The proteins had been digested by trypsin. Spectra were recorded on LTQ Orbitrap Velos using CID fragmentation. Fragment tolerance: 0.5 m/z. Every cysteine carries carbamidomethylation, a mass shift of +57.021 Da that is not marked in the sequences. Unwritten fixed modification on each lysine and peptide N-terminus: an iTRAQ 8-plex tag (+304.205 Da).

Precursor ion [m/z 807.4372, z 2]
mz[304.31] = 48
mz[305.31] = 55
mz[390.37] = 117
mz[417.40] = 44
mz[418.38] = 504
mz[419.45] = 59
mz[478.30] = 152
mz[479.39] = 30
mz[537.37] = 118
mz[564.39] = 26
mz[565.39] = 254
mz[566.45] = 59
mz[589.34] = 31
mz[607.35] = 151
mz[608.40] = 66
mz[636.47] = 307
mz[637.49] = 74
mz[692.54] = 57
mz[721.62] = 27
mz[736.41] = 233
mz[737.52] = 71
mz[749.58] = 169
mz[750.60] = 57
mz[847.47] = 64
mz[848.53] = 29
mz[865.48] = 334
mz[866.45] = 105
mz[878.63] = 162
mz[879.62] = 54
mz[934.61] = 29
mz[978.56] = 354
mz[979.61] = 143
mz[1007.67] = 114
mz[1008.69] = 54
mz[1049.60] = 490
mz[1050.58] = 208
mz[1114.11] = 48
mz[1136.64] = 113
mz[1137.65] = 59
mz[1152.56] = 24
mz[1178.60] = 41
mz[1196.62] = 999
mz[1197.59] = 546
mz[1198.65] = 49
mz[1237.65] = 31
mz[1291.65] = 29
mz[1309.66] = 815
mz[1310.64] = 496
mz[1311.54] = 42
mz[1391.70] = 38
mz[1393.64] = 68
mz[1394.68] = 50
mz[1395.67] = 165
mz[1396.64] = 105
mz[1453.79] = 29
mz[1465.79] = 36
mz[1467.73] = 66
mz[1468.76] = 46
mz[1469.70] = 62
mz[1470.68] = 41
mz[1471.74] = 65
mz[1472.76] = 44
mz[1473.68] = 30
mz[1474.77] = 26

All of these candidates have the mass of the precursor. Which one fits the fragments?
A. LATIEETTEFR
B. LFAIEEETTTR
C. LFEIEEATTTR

B
Per candidate, the matched b and y ions number 2 for A, 16 for B and 7 for C.

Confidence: 99%
Fragment ions:
  304.31 y5++
  390.37 a1
  418.38 b1
  419.45 b1 iso1
  478.30 y4
  479.39 y4 iso1
  537.37 a2
  565.39 b2
  566.45 b2 iso1
  589.34 y5-H2O
  607.35 y5
  636.47 b3
  637.49 b3 iso1
  721.62 a4
  736.41 y6
  737.52 y6 iso1
  749.58 b4
  750.60 b4 iso1
  847.47 y7-H2O
  865.48 y7
  866.45 y7 iso1
  878.63 b5
  879.62 b5 iso1
  978.56 y8
  979.61 y8 iso1
  1007.67 b6
  1008.69 b6 iso1
  1049.60 y9
  1050.58 y9 iso1
  1136.64 b7
  1137.65 b7 iso1
  1178.60 y10-H2O
  1196.62 y10
  1197.59 y10 iso1
  1237.65 b8